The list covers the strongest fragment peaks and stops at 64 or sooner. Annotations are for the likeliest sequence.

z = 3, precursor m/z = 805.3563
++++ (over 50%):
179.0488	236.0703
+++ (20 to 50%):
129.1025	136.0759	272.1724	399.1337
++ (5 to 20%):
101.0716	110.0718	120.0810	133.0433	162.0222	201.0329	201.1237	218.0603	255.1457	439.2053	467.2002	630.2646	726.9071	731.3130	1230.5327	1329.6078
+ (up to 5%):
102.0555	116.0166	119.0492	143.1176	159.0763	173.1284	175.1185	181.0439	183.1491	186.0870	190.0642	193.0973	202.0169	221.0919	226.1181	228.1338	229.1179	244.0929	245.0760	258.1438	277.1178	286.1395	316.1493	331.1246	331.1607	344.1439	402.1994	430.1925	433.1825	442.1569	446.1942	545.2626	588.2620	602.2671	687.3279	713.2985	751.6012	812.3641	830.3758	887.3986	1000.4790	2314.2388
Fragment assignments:
179.0488,y1
236.0703,y2
136.0759,imm Y
399.1337,y3
133.0433,imm C(cam)
467.2002,b5
630.2646,b6
110.0718,imm H
731.3130,b7
439.2053,a5
201.1237,internal TV
218.0603,y2-H2O
1329.6078,b13
1230.5327,b12
812.3641,b8-H2O
830.3758,b8
1000.4790,b10
258.1438,internal KE
602.2671,a6
713.2985,b7-H2O
221.0919,internal YG
286.1395,internal GID
344.1439,internal IDD
228.1338,internal AGV
887.3986,b9
186.0870,internal AN
173.1284,internal TV-CO
229.1179,internal ID
244.0929,internal DAG
193.0973,internal YG-CO
102.0555,imm E
159.0763,internal SA
331.1246,internal SDAG
Interpretation: GSANHYTVGIDDVKESDAGVYGC[+57.0215] (prob. 99%)
Mods: carbamidomethylation on C23
Calculated mass: 2413.0492 Da
Precursor error: -0.9 ppm
Share of listed intensity explained: 70%
Bonds covered: 11 of 22
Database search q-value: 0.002
Measured neutral mass: 2413.047 Da
Cleavage: one end was not made by the enzyme
Residues whose order the peaks leave open: G1-H5, K14-V20

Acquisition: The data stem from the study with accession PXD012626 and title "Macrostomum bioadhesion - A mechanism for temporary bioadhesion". Organism: Macrostomum lignano. The sample: strain: DV1. Protein cleavage by trypsin. Tandem mass spectra were obtained on Q Exactive by means of HCD fragmentation.